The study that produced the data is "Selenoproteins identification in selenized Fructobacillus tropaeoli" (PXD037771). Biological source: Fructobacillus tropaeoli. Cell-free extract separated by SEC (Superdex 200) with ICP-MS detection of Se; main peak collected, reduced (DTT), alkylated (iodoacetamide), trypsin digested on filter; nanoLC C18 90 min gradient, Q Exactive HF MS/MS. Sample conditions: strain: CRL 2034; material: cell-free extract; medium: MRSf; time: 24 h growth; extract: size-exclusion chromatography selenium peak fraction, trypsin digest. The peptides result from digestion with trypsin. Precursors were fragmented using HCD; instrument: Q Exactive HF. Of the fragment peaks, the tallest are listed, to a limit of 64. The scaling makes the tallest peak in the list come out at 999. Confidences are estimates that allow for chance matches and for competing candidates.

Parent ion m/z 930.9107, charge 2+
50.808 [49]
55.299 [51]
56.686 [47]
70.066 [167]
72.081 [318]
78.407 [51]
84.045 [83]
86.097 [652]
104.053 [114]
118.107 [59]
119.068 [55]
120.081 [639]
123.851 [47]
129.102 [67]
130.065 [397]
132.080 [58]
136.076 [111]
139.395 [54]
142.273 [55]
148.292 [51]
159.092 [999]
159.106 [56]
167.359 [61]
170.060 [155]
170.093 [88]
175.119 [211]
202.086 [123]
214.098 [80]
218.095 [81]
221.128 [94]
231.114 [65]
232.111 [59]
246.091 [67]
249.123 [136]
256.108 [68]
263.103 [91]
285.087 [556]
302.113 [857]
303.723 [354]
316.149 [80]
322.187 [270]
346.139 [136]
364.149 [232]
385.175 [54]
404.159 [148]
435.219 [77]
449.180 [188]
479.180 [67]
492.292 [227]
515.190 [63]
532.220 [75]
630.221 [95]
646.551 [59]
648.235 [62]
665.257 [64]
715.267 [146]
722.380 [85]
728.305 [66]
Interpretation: WDFTDVMDETEGIFR
P(correct): 99%
Modifications: none
Calculated monoisotopic mass: 1859.8036 Da
Precursor mass error: +1.7 ppm
Share of listed intensity explained: 60%
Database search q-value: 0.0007
Protein: Lysine--tRNA ligase (lysS, A0ABN9YSJ0)
Specificity: one end was not made by the enzyme
Ions assigned:
y1: 175.119
y2: 322.187
y4: 492.292
y6: 722.380
b2: 302.113
b3: 449.180
b5: 665.257
b4-H2O: 532.220
internal FT-CO: 221.128
internal VM: 231.114
internal FT: 249.123
internal DF: 263.103
internal TDV: 316.149
internal DVM: 346.139
internal DFT: 364.149
internal DFTD: 479.180
immonium V: 72.081
immonium E-H2O: 84.045
immonium L/I: 86.097
immonium M: 104.053
immonium F: 120.081
immonium W: 159.092